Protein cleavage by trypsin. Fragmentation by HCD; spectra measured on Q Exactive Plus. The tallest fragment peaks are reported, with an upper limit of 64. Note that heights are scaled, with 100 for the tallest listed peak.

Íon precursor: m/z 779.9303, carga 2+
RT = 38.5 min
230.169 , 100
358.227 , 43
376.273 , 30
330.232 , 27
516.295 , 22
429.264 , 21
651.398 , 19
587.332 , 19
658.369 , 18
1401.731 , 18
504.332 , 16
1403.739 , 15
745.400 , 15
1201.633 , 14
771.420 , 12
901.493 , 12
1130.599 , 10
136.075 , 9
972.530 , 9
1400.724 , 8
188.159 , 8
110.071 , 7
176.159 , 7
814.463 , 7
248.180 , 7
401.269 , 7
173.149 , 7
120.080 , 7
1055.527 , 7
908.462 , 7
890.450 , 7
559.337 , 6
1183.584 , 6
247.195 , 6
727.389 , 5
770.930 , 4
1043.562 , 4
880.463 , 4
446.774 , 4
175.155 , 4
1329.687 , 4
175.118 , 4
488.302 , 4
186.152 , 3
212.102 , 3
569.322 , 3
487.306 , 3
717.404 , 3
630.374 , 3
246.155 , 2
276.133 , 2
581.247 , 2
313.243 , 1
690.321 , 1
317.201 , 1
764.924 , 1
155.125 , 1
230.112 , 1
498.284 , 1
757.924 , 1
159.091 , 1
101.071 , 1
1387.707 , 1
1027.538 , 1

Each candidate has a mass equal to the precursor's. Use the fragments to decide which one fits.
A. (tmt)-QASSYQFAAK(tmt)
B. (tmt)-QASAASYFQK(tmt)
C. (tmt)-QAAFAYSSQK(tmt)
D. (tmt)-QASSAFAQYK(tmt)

(tmt)-QASAASYFQK(tmt) (B). The number of matched b and y ions is 8 for A, 18 for B, 8 for C and 8 for D.

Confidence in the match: confident, 99%
Peak annotations:
230.169  intact tag
358.227  b1
376.273  y1
330.232  a1
516.295  b3
429.264  b2
651.398  y3
587.332  b4
658.369  b5
504.332  y2
745.400  b6
1201.633  y9
771.420  p-NH3 2+
901.493  y5
1130.599  y8
136.075  Imm-Y
972.530  y6
814.463  y4
401.269  a2
120.080  Imm-F
1055.527  b8
908.462  b7
890.450  b7-H2O
559.337  a4
1183.584  b9
727.389  b6-H2O
770.930  p-H2O 2+
1043.562  y7
880.463  a7
488.302  a3
212.102  int. ASA-H2O
569.322  b4-H2O
487.306  y2-NH3
717.404  a6
630.374  a5
276.133  int. FQ
230.112  int. ASA
498.284  b3-H2O
101.071  Imm-Q
1027.538  a8